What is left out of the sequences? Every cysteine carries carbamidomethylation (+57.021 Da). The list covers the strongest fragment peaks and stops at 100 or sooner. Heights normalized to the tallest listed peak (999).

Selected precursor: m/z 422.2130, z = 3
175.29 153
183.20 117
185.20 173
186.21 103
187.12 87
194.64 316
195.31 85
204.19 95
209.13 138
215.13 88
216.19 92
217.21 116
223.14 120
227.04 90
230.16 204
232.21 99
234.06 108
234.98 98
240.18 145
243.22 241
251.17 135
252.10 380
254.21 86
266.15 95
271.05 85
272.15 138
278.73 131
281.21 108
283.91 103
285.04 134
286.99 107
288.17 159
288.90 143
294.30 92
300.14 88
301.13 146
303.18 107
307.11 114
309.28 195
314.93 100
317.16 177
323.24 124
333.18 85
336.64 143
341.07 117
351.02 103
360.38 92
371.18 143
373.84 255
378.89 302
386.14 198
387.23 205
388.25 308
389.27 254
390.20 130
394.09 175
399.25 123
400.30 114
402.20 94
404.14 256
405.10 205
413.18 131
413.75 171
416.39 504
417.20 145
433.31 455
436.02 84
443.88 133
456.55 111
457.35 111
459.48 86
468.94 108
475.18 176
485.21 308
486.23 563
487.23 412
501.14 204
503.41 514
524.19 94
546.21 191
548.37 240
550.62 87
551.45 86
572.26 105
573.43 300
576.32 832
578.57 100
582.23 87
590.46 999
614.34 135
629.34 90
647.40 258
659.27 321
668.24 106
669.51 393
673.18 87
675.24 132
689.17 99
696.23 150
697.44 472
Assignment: RCVCVSNTIR
Confidence: 99%
Formula: C49H89N19O16S2 | Theoretical neutral mass: 1263.6176 Da | Mass error: -0.3 ppm | Bonds covered: 5 of 9 | From protein: AT-rich interactive domain-containing protein 1A (Arid1a, A2BH40) | Taxon: Mus musculus | Residues the ladder does not order: R1-C2, V3-C4, N7-I9
Matched peaks: y1 at 175.29; b2 at 317.16; a3 at 388.25; y4 at 503.41; b4 at 576.32; y5 at 590.46

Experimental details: Derived from Mus musculus. The peptides result from digestion with trypsin. Fragmentation by HCD; spectra measured on Orbitrap Eclipse. Fragment m/z values are accurate only to about 0.5.